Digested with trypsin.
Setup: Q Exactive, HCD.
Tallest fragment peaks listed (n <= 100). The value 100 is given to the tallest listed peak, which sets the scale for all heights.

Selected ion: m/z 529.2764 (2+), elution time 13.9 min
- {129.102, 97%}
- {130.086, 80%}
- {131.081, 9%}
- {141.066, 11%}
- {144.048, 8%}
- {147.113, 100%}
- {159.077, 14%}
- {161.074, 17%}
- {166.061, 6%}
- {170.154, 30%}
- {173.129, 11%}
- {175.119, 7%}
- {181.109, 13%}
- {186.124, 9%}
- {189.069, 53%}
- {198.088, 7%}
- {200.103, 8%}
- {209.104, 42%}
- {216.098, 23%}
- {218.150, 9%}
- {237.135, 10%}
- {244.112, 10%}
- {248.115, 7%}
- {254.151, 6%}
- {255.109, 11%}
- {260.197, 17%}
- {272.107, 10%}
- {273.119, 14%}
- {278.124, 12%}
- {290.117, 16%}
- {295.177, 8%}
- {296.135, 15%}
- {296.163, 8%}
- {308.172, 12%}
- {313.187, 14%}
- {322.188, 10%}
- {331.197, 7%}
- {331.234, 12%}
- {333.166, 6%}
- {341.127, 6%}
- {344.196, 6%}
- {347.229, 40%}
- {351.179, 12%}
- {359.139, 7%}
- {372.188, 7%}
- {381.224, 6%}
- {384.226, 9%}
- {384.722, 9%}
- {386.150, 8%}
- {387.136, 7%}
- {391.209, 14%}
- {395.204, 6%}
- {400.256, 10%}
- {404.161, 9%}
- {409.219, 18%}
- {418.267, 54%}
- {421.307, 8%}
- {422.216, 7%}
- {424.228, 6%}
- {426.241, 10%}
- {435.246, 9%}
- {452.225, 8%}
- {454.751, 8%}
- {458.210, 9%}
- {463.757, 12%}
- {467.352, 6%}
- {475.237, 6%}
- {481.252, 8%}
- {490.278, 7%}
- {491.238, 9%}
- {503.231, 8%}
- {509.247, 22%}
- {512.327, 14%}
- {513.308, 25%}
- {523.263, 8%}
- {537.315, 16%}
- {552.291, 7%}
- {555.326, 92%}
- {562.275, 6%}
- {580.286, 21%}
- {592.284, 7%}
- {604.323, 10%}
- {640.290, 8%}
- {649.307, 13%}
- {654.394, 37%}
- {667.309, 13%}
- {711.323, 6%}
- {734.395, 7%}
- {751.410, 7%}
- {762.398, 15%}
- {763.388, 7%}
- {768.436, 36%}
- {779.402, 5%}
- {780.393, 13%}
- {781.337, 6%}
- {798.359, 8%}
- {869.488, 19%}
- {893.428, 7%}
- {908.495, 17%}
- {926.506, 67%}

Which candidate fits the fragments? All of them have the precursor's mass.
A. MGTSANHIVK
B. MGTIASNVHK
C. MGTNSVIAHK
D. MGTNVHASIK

Candidate D: MGTNVHASIK. Looking at matched b and y ions, we get 9 for A, 9 for B, 11 for C and 19 for D.

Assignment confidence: 99%
Interpreted peaks: 129.102 (y1-H2O), 130.086 (y1-NH3), 131.081 (int(GT-CO)), 141.066 (int(GT-H2O)), 147.113 (y1), 159.077 (int(GT)), 161.074 (a2), 181.109 (int(HA-CO)), 189.069 (b2), 198.088 (int(TN-H2O)), 209.104 (int(HA)), 216.098 (int(TN)), 237.135 (int(VH)), 255.109 (int(GTN-H2O)), 260.197 (y2), 272.107 (b3-H2O), 273.119 (int(GTN)), 278.124 (int(HAS-H2O)), 290.117 (b3), 296.135 (int(HAS)), 308.172 (int(VHA)), 347.229 (y3), 351.179 (int(NVH)), 372.188 (int(GTNV)), 384.722 (y7++), 386.150 (b4-H2O), 387.136 (b4-NH3), 395.204 (int(VHAS)), 400.256 (y4-H2O), 404.161 (b4), 409.219 (int(HASI)), 418.267 (y4), 422.216 (int(NVHA)), 426.241 (y8-H2O++), 435.246 (y8++), 452.225 (int(TNVH)), 454.751 (y9-H2O++), 463.757 (y9++), 475.237 (a5), 503.231 (b5), 537.315 (y5-H2O), 555.326 (y5), 640.290 (b6), 654.394 (y6), 711.323 (b7), 751.410 (y7-NH3), 768.436 (y7), 781.337 (b8-NH3), 798.359 (b8), 869.488 (y8), 893.428 (b9-H2O), 908.495 (y9-H2O), 926.506 (y9)